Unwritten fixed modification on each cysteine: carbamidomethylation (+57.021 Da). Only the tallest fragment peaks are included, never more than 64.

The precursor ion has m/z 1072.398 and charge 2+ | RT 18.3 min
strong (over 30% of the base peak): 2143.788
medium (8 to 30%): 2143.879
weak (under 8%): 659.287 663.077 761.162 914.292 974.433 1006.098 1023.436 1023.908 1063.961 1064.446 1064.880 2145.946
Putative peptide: TEEGEIDY(ph)S(ph)AEEGENRR
Chance of being right: 0.55
Alternative assignments: something unlisted (confidence 0.45)
Measured neutral mass: 2142.781 Da
Ion assignments: 659.287 = b6, 2143.788 = precursor

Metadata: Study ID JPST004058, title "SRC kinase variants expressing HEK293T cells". Derived from Homo sapiens. Lysate digested with EasyPep Mini kit; phosphopeptides enriched with High-Select TiO2 kit; LC-MS/MS. Sample details: strain: HEK293T; material: cell lysate; extract: TiO2 phosphopeptide enrichment. The digest was prepared with trypsin.